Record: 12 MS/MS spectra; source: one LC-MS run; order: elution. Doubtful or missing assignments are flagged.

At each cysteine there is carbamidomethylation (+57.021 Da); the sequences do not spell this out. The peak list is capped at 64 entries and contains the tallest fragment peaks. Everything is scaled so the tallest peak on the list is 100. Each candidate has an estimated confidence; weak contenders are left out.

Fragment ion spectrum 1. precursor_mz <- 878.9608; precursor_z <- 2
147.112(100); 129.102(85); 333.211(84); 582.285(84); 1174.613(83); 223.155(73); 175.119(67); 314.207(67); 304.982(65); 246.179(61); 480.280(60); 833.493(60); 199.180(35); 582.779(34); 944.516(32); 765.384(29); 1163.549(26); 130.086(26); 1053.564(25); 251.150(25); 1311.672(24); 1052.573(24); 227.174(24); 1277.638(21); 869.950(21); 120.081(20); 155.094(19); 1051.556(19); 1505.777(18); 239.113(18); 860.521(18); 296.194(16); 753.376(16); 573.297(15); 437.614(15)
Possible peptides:
1. LLSMHTGHTANIFSVK with an M+1 precursor [0.99]
Modified residues: none
Formula: C78H126N22O22S
Theoretical neutral mass: 1754.9138 Da
Measured neutral mass: 1755.907 Da (M+1 peak)
Peak annotations:
- 147.11: y1
- 246.18: y2
- 333.21: y3
- 480.28: y4
- 1174.61: y11
- 1311.67: y12
- 765.38: y14^2
- 227.17: b2
- 314.21: b3
- 1163.55: b11
- 582.29: b11^2
- 129.10: y1-H2O
- 130.09: y1-NH3
- 296.19: b3-H2O
- 199.18: a2
- 869.95: precursor-NH3^2
- 239.11: int. HT
- 120.08: imm. F

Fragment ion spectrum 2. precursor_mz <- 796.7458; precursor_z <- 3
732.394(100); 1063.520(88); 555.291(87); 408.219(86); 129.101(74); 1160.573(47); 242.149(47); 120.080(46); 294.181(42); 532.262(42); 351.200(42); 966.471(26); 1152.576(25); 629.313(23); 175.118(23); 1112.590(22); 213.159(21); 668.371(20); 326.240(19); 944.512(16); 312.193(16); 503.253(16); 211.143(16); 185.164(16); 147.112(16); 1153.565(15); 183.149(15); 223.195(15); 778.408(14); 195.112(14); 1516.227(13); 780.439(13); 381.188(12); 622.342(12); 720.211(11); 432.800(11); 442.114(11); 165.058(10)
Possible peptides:
1. IPITPTSSFVSPPPPTASPHSNR with an M+1 precursor [0.85]
Modified residues: none
Formula: C107H167N29O33
Theoretical neutral mass: 2386.2281 Da
Measured neutral mass: 2387.216 Da (M+1 peak)
Peak annotations:
- 175.12: y1
- 966.47: y9
- 1063.52: y10
- 532.26: y10^2
- 1160.57: y11
- 629.31: y12^2
- 211.14: b2
- 944.51: b9
- 1112.59: b11-H2O
- 183.15: a2
- 294.18: int. PIT-H2O
- 312.19: int. PIT
- 120.08: imm. F

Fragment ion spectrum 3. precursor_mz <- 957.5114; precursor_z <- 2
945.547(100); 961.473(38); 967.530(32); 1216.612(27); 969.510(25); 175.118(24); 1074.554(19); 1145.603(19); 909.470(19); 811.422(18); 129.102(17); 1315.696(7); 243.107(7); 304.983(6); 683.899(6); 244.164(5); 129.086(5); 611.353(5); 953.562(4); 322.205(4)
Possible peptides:
1. KINQNVAALPVASSVMDR with an M+1 precursor [0.90]
Modified residues: none
Formula: C81H141N25O26S
Theoretical neutral mass: 1912.0200 Da
Measured neutral mass: 1913.008 Da (M+1 peak)
Peak annotations:
- 175.12: y1
- 961.47: y9
- 1074.55: y10
- 1145.60: y11
- 1315.70: y13

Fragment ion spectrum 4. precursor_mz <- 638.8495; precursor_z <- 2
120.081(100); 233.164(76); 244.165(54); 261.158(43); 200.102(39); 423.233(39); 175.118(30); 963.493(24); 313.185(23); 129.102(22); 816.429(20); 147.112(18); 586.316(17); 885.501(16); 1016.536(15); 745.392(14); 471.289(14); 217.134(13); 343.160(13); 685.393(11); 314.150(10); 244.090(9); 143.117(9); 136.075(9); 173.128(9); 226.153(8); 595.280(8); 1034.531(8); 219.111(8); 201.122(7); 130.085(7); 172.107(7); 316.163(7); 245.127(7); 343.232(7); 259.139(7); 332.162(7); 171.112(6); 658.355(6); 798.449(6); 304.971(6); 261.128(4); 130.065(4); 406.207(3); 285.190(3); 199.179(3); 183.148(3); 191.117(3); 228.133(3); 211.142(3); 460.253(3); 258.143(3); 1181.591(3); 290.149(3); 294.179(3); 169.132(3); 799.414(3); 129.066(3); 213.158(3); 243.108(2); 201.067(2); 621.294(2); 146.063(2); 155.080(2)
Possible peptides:
1. FLMSLVN[Deamidated]QVPK [0.99]
Modified residues: deamidation on N7
Formula: C59H97N13O16S
Theoretical neutral mass: 1275.6897 Da
Measured neutral mass: 1275.684 Da
Peak annotations:
- 147.11: y1
- 244.17: y2
- 343.23: y3
- 471.29: y4
- 586.32: y5
- 885.50: y8
- 1016.54: y9
- 261.16: b2
- 129.10: y1-H2O
- 130.09: y1-NH3
- 226.15: y2-H2O
- 233.16: a2
- 173.13: int. SL-CO
- 201.12: int. SL
- 213.16: int. LV
- 228.13: int. QV
- 244.09: int. N[Deamidated]Q
- 314.15: int. LMS-H2O
- 332.16: int. LMS
- 343.16: int. VN[Deamidated]Q
- 120.08: imm. F

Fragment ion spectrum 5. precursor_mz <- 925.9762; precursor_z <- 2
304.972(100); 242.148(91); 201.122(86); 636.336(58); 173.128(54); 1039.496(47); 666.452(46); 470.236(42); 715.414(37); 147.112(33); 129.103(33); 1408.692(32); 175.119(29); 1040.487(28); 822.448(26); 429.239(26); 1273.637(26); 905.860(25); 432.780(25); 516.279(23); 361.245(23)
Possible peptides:
1. SLIQGALQGCSVSGMTLK with an M+1 precursor [0.90]
Modified residues: only the fixed ones
Formula: C77H136N22O26S2
Theoretical neutral mass: 1848.9438 Da
Measured neutral mass: 1849.938 Da (M+1 peak)
Peak annotations:
- 147.11: y1
- 361.25: y3
- 636.34: y6
- 822.45: y8
- 1039.50: y10
- 1408.69: y14
- 201.12: b2
- 129.10: y1-H2O
- 173.13: a2
- 242.15: int. IQ

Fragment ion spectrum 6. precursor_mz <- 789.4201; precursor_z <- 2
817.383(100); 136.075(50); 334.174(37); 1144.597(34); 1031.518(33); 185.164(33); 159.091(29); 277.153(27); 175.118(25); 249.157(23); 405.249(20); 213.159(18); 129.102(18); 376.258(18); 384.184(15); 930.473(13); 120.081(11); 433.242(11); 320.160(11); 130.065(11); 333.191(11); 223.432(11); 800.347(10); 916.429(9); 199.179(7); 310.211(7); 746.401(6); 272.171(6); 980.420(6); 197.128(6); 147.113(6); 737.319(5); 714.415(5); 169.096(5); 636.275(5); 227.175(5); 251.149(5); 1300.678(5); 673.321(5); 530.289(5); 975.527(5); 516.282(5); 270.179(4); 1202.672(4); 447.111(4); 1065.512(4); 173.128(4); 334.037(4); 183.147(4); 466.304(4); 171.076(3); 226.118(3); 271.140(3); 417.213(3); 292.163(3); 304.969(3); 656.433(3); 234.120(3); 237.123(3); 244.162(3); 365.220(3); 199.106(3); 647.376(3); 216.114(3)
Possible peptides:
1. LYGVITLPPSMTER with an M+1 precursor [0.99]
Modified residues: none
Formula: C71H117N17O21S
Theoretical neutral mass: 1575.8331 Da
Measured neutral mass: 1576.826 Da (M+1 peak)
Peak annotations:
- 175.12: y1
- 817.38: y7
- 930.47: y8
- 1031.52: y9
- 1144.60: y10
- 1300.68: y12
- 277.15: b2
- 334.17: b3
- 433.24: b4
- 647.38: b6
- 249.16: a2
- 405.25: a4
- 185.16: int. VI-CO
- 213.16: int. VI
- 270.18: int. GVI
- 320.16: int. YGV
- 136.08: imm. Y

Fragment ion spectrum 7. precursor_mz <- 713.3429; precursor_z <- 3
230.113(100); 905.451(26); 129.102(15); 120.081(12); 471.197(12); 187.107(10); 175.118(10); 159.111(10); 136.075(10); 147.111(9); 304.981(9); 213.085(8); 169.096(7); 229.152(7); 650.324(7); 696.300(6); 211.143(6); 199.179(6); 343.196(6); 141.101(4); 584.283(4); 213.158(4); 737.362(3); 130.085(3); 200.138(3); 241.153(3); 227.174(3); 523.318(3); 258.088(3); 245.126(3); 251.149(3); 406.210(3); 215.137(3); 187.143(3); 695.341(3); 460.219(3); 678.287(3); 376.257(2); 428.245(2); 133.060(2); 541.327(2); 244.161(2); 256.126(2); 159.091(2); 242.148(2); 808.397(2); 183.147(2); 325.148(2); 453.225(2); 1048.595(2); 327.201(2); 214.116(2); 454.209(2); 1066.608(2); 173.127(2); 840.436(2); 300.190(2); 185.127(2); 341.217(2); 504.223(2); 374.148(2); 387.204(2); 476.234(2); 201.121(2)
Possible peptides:
1. SVLCSTPCVNIPASPFMQK with an M+2 precursor [0.80]
2. SVLCSTPCVN[Deamidated]IPASPFMQK with an M+1 precursor [0.15]
Measured neutral mass: 2137.007 Da (M+2 peak)
Peak annotations (best match):
- 147.11: y1
- 406.21: y3
- 650.32: y5
- 737.36: y6
- 808.40: y7
- 905.45: y8
- 453.23: y8^2
- 187.11: b2
- 300.19: b3
- 460.22: b4
- 129.10: y1-H2O
- 130.09: y1-NH3
- 169.10: b2-H2O
- 159.11: a2
- 256.13: int. PAS
- 327.20: int. VNI
- 374.15: int. CVN
- 471.20: int. PCVN
- 504.22: int. PFMQ
- 584.28: int. PCVNI
- 120.08: imm. F

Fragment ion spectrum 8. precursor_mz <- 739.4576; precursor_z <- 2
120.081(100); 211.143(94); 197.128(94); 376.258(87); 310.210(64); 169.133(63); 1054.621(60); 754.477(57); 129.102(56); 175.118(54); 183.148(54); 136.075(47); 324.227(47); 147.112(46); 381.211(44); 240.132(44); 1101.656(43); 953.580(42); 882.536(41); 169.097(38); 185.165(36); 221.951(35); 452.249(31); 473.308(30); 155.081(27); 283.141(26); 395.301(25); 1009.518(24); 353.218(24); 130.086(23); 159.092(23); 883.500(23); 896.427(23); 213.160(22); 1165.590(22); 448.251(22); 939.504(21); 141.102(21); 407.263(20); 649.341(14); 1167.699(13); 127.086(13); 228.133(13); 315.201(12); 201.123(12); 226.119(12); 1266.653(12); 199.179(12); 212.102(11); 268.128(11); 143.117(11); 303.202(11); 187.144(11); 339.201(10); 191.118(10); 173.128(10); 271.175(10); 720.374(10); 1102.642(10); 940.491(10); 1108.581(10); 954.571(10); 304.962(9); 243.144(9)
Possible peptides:
1. VPLLTAGAPALGIGVK with an M+1 precursor [0.99]
Modified residues: none
Formula: C69H121N17O18
Theoretical neutral mass: 1475.9076 Da
Measured neutral mass: 1476.901 Da (M+1 peak)
Peak annotations:
- 147.11: y1
- 303.20: y3
- 473.31: y5
- 754.48: y8
- 882.54: y10
- 953.58: y11
- 1054.62: y12
- 1167.70: y13
- 197.13: b2
- 310.21: b3
- 129.10: y1-H2O
- 130.09: y1-NH3
- 169.13: a2
- 226.12: int. GAP
- 228.13: int. GIG
- 240.13: int. APA
- 324.23: int. PLL
- 339.20: int. PALG
- 353.22: int. APAL

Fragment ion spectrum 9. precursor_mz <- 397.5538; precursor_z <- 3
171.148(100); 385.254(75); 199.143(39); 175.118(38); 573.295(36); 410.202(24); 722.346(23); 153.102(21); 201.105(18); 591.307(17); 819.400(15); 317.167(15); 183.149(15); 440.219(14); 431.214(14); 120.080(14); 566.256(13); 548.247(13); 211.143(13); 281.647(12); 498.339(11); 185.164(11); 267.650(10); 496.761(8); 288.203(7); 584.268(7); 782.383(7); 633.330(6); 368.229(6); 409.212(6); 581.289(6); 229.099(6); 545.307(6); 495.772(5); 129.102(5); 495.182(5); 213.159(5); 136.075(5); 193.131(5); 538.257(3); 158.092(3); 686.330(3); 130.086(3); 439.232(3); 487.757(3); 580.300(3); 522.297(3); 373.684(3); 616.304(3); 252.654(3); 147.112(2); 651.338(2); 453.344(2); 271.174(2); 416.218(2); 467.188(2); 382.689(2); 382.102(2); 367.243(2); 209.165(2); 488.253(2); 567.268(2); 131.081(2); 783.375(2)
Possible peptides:
1. VVLPMELPIR with an aluminium ion in place of three protons (+23.958 Da); the site is not settled [0.90]
Measured neutral mass: 1189.640 Da
Peak annotations:
- 175.12: y1
- 288.20: y2
- 385.25: y3
- 193.13: y3^2
- 498.34: y4
- 651.34: y5
- 782.38: y6
- 440.22: y7^2
- 496.76: y8^2
- 199.14: b2
- 158.09: y1-NH3
- 271.17: y2-NH3
- 367.24: y3-H2O
- 368.23: y3-NH3
- 633.33: y5-H2O
- 317.17: y5-H2O^2
- 382.69: y6-H2O^2
- 431.21: y7-H2O^2
- 487.76: y8-H2O^2
- 488.25: y8-NH3^2
- 171.15: a2
- 183.15: int. LP-CO
- 185.16: int. VL-CO
- 201.11: int. PM-CO
- 211.14: int. LP
- 213.16: int. VL
- 229.10: int. PM
- 382.10: int. PME[Cation:Al]
- 495.18: int. LPME[Cation:Al]

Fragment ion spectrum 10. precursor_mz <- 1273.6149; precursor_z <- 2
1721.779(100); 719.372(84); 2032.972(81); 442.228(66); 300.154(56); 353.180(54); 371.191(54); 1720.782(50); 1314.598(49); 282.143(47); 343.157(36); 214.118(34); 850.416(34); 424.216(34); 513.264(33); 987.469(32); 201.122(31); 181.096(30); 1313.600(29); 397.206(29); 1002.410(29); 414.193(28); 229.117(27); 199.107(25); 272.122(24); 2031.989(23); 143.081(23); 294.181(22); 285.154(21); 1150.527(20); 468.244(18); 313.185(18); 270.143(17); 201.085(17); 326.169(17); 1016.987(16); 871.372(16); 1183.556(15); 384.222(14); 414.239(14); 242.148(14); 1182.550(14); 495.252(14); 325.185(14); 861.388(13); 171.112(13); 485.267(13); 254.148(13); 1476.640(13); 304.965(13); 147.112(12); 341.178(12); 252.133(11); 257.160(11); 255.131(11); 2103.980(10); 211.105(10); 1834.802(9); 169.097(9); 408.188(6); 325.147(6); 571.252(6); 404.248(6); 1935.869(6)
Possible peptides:
1. EVAAAAPTLPFYYYHMPSMTGVK with an M+2 precursor [0.99]
Modified residues: none
Formula: C119H174N26O32S2
Theoretical neutral mass: 2543.2229 Da
Measured neutral mass: 2545.215 Da (M+2 peak)
Peak annotations:
- 147.11: y1
- 404.25: y4
- 719.37: y7
- 850.42: y8
- 987.47: y9
- 1150.53: y10
- 1313.60: y11
- 1720.78: y14
- 229.12: b2
- 300.15: b3
- 371.19: b4
- 442.23: b5
- 513.26: b6
- 211.11: b2-H2O
- 282.14: b3-H2O
- 353.18: b4-H2O
- 424.22: b5-H2O
- 495.25: b6-H2O
- 201.12: a2
- 485.27: a6
- 143.08: int. AA
- 169.10: int. AP
- 171.11: int. VA
- 181.10: int. PT-H2O
- 199.11: int. PT
- 214.12: int. AAA
- 242.15: int. VAA
- 252.13: int. APT-H2O
- 270.14: int. APT
- 285.15: int. AAAA
- 313.19: int. VAAA
- 341.18: int. AAPT
- 408.19: int. PFY
- 571.25: int. PFYY
- 871.37: int. PFYYYH
- 1314.60: y11 M+1
- 1721.78: y14 M+1

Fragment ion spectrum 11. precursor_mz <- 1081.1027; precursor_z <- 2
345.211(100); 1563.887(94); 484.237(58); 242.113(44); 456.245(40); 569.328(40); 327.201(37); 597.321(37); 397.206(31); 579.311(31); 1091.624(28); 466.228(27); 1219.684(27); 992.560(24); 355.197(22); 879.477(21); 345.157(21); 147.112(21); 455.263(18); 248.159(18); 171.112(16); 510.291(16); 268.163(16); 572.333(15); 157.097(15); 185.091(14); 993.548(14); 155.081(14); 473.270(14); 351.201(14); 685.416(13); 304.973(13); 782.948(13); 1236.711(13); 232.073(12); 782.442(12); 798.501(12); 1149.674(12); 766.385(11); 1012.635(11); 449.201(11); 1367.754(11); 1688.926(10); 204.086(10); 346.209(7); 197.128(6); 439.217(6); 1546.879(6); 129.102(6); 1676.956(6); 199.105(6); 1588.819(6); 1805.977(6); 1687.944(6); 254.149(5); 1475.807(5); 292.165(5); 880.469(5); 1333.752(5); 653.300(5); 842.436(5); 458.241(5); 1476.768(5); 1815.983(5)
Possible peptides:
1. SPGLELPVMSHTILLVQPTK with an M+1 precursor [0.99]
Modified residues: none
Formula: C98H166N24O28S
Theoretical neutral mass: 2159.2024 Da
Measured neutral mass: 2160.191 Da (M+1 peak)
Peak annotations:
- 147.11: y1
- 248.16: y2
- 345.21: y3
- 473.27: y4
- 572.33: y5
- 685.42: y6
- 798.50: y7
- 1012.64: y9
- 1149.67: y10
- 1236.71: y11
- 1367.75: y12
- 1563.89: y14
- 782.44: y14^2
- 1676.96: y15
- 1805.98: y16
- 185.09: b2
- 242.11: b3
- 355.20: b4
- 484.24: b5
- 597.32: b6
- 1475.81: b14
- 1687.94: b16
- 1815.98: b17
- 129.10: y1-H2O
- 327.20: y3-H2O
- 455.26: y4-H2O
- 456.25: y4-NH3
- 1219.68: y11-NH3
- 1546.88: y14-NH3
- 466.23: b5-H2O
- 579.31: b6-H2O
- 157.10: a2
- 569.33: a6
- 155.08: int. PG
- 171.11: int. GL
- 197.13: int. PV
- 199.11: int. PT
- 268.16: int. PGL
- 397.21: int. PGLE
- 510.29: int. PGLEL
- 653.30: int. PVMSHT
- 782.95: y14^2 M+1

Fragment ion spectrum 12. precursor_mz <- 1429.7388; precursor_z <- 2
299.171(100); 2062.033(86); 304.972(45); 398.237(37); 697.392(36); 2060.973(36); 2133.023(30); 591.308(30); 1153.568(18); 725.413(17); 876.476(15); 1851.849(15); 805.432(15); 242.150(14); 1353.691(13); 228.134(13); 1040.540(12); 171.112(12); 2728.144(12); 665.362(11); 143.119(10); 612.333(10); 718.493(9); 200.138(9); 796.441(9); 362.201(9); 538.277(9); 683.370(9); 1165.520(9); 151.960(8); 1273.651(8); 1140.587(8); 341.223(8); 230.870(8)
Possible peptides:
1. GIQVVDLAPLGYNYTVNYATLTQTNK with an M+2 precursor [0.70]
2. GIQVVDLAPLGYN[Deamidated]YTVNYATLTQTNK with an M+1 precursor [0.20]
Measured neutral mass: 2857.463 Da (M+2 peak)
Peak annotations (best match):
- 362.20: y3
- 591.31: y5
- 805.43: y7
- 876.48: y8
- 1153.57: y10
- 1353.69: y12
- 2060.97: y18
- 171.11: b2
- 299.17: b3
- 398.24: b4
- 612.33: b6
- 725.41: b7
- 796.44: b8
- 143.12: a2
- 200.14: int. QV-CO
- 228.13: int. QV
- 242.15: int. IQ

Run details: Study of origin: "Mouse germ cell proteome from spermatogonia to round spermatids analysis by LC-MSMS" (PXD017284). The specimen is from Mus musculus. Proteomic profiling of mouse male germ cells isolated at nine sub-stages of spermatogenesis, from spermatogonia through meiosis to round spermatids. Each sample's peptides were split into five high-pH fractions and each fraction was analysed three times. Conditions of this sample: material: male germ cells; fraction: fraction 5. Enzyme used for proteolysis: trypsin. For these measurements the instrument was Q Exactive HF and fragmentation was done by HCD.